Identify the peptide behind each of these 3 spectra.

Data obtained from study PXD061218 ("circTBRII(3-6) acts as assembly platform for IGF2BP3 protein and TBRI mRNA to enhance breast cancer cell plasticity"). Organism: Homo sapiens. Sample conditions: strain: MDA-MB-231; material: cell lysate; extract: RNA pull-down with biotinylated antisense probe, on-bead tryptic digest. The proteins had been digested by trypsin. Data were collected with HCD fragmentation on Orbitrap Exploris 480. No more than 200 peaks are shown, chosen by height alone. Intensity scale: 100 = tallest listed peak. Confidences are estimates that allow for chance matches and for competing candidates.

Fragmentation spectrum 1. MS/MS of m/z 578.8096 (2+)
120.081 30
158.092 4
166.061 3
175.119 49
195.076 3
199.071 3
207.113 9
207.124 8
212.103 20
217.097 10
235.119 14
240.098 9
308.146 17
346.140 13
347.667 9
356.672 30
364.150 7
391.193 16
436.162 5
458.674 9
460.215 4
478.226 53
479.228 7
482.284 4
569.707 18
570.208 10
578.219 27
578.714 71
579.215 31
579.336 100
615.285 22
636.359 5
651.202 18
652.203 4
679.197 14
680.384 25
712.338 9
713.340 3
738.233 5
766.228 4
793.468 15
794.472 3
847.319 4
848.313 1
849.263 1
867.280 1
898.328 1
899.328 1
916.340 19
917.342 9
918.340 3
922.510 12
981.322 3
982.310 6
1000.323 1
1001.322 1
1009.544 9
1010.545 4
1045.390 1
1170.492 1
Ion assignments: 120.081 -> imm(F), 158.092 -> y1-NH3, 175.119 -> y1, 207.113 -> a2, 217.097 -> b2-H2O, 346.140 -> b3-H2O, 364.150 -> b3, 482.284 -> y4, 680.384 -> y6, 793.468 -> y7, 794.472 -> y7 M+1, 922.510 -> y8, 1009.544 -> y9, 1010.545 -> y9 M+1
Shortlist:
1. FSEITPHAVR (99%)
Modifications: none | Explained intensity: 24% | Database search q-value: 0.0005

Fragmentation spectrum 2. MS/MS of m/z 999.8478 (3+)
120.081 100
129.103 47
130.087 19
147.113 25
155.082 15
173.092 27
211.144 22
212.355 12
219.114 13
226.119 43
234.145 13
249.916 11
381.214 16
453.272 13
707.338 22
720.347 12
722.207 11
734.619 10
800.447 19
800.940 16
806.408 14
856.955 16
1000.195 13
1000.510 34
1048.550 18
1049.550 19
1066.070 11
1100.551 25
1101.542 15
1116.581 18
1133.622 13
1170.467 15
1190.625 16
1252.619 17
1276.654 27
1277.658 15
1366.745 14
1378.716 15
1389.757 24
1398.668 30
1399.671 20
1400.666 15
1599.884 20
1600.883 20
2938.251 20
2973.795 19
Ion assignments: 120.081 -> imm(F), 129.103 -> y1-H2O, 130.087 -> y1-NH3, 147.113 -> y1, 155.082 -> b2-H2O, 173.092 -> b2, 211.144 -> internal PL, 219.114 -> internal AF, 226.119 -> b3-H2O, 234.145 -> y2, 381.214 -> y3, 453.272 -> internal PLIE, 707.338 -> y5, 800.447 -> y13 2+, 806.408 -> y6, 1048.550 -> y8, 1049.550 -> y8 M+1, 1276.654 -> y10, 1277.658 -> y10 M+1, 1389.757 -> y11, 1398.668 -> b12, 1399.671 -> b12 M+1, 1400.666 -> b12 M+2, 1599.884 -> y13, 1600.883 -> y13 M+1
Shortlist:
1. ATAFNEQVDKFFPLIEVNKVYYFSK (90%)
Modifications: none | Explained intensity: 65% | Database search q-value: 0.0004

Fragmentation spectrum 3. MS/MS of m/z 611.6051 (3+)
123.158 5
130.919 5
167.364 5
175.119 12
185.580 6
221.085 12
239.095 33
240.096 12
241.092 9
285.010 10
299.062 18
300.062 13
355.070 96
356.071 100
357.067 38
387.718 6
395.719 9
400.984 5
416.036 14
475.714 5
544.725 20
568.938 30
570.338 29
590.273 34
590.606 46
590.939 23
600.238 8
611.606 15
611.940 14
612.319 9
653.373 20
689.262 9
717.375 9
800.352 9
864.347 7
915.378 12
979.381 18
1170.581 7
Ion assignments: 175.119 -> y1, 570.338 -> y6, 590.273 -> precursor-CH4SO 3+, 590.606 -> precursor-CH4SO 3+ M+1, 590.939 -> precursor-CH4SO 3+ M+2, 611.606 -> precursor 3+, 611.940 -> precursor 3+ M+1, 653.373 -> y7-CH4SO, 689.262 -> b13 2+, 717.375 -> y7, 800.352 -> b8-CH4SO, 864.347 -> b8, 915.378 -> b9-CH4SO, 979.381 -> b9
Shortlist:
1. RGGTM(ox)ETDDHM(ox)GGIPAR (90%)
Modifications: oxidation on M5 and oxidation on M11 | Explained intensity: 35% | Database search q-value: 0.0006